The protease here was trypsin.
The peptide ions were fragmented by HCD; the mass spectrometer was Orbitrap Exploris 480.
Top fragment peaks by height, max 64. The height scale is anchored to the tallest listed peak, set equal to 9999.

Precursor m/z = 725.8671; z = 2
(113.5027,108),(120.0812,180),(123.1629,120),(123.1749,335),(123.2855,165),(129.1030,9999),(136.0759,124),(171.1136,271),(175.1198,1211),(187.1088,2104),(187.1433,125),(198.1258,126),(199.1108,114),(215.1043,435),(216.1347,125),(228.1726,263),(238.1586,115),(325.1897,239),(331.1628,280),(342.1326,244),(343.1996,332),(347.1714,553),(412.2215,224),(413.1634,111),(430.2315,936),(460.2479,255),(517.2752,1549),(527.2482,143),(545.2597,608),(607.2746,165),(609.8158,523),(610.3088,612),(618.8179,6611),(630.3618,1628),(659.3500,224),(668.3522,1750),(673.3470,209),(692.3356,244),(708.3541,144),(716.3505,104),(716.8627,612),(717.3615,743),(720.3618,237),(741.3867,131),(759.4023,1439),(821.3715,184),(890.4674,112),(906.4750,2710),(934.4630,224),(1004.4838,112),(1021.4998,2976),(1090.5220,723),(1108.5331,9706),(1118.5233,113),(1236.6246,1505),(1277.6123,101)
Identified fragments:
  120.0812 immonium F
  171.1136 int LG
  175.1198 y1
  187.1088 a2
  198.1258 int KS-H2O
  215.1043 b2
  216.1347 int KS
  228.1726 int VK
  325.1897 b3-H2O
  331.1628 int KSD
  343.1996 b3
  347.1714 y3
  412.2215 b4-H2O
  430.2315 b4
  517.2752 y5
  527.2482 b5-H2O
  545.2597 b5
  609.8158 y11-H2O(2+)
  610.3088 y11-NH3(2+)
  618.8179 y11(2+)
  630.3618 y6
  659.3500 y12-H2O(2+)
  668.3522 y12(2+)
  692.3356 b6
  716.8627 prec-H2O(2+)
  717.3615 prec-H2O(2+) iso1
  741.3867 y7-H2O
  759.4023 y7
  821.3715 b7
  906.4750 y8
  934.4630 b8
  1021.4998 y9
  1090.5220 y10-H2O
  1108.5331 y10
  1236.6246 y11
Sequence: DVKSDFELGLGDR [99%]
Formula: C62H99N17O23; Error: +6.7 ppm; Intensity explained: 76%; Backbone bonds with an ion: 10 of 12; Observed mass: 1449.720 Da